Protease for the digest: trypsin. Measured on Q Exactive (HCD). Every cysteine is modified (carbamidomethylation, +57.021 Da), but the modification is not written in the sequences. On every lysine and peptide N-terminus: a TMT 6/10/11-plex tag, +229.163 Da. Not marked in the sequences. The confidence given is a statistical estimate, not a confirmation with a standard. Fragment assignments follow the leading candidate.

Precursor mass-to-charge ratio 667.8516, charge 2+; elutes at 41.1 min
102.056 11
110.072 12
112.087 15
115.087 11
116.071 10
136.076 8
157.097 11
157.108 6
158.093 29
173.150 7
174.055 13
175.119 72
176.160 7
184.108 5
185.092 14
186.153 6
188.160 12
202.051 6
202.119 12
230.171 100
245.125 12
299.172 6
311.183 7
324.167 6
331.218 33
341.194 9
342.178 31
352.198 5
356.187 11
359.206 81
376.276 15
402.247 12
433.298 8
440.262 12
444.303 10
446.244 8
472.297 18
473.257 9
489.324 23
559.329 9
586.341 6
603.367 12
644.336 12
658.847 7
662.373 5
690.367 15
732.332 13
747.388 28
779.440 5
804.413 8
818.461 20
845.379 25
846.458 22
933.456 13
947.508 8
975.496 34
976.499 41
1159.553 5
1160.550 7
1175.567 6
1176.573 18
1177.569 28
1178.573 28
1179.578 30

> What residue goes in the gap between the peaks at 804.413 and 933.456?
The peaks are 129.043 apart, matching glutamate (E) with residue mass 129.043.

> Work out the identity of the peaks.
{"y1": 175.12, "y4": 402.25, "y8": 976.50, "b2": 473.26, "b3": 586.34, "b4": 804.41, "b5": 933.46, "y1-H2O": 157.11, "y1-NH3": 158.09, "y6-NH3": 732.33, "a1": 331.22, "precursor-H2O(2+)": 658.85, "immonium E": 102.06, "immonium R-NH3": 112.09, "whole tag": 230.17}

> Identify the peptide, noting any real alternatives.
ENLW[+31.9898]EVAGR
Match probability: 0.90
Other possibilities: none close

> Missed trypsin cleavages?
Count: 0.

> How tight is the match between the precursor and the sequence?
Compared with the calculated m/z (667.8487), the error amounts to +4.3 ppm.

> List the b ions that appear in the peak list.
b2, b3, b4 and b5.